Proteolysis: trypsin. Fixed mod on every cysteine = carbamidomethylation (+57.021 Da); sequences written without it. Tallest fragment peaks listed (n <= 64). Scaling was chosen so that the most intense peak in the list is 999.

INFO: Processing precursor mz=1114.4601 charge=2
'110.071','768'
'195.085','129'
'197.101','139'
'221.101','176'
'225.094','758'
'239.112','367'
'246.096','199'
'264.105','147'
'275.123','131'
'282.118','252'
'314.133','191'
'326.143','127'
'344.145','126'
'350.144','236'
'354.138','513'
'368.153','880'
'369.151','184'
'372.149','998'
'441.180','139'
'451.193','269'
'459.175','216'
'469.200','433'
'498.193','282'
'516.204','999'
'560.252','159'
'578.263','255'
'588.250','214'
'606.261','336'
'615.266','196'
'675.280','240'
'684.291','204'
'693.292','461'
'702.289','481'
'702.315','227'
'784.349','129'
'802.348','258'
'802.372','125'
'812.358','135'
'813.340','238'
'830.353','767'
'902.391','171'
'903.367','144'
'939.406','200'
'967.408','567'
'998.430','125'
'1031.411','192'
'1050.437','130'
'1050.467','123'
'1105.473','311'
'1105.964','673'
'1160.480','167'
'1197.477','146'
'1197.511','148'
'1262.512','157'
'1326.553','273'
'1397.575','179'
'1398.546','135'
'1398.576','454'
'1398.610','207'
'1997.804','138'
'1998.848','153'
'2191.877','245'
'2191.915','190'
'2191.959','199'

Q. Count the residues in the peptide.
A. Number of residues: 20.

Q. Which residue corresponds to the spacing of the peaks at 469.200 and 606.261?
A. The interval measures 137.061 and matches histidine (H), residue mass 137.059.

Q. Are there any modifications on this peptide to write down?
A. No, nothing to report.

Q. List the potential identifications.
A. TEHTHSHHTEEAESVGSHSE (0.99)

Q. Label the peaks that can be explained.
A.
y3+ 372.149
y4+ 459.175
y5+ 516.204
y6+ 615.266
y7+ 702.315
y9+ 902.391
y10+ 1031.411
y11+ 1160.480
y13+ 1398.576
y18+ 1997.804
b3+ 368.153
b4+ 469.200
b5+ 606.261
b6+ 693.292
b7+ 830.353
b8+ 967.408
b10+ 1197.511
b11+ 1326.553
b12+ 1397.575
y3-H2O+ 354.138
y4-H2O+ 441.180
y5-H2O+ 498.193
y7-H2O+ 684.291
y8-H2O+ 813.340
b3-H2O+ 350.144
b4-H2O+ 451.193
b5-H2O+ 588.250
b6-H2O+ 675.280
b7-H2O+ 812.358
b9-H2O+ 1050.437
a5+ 578.263
p-H2O++ 1105.473
p-NH3++ 1105.964
internal HT-H2O 221.101
internal HT 239.112
internal GSH-H2O 264.105
internal HH 275.123
internal GSH 282.118
internal THS 326.143
internal GSHS 369.151
imm. H 110.071

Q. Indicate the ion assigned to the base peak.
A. The identity of the m/z 516.204 peak is y5+: the last 5 residues (GSHSE), charge 1+.

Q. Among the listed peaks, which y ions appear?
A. y3, y4, y5, y6, y7, y9, y10, y11, y13 and y18.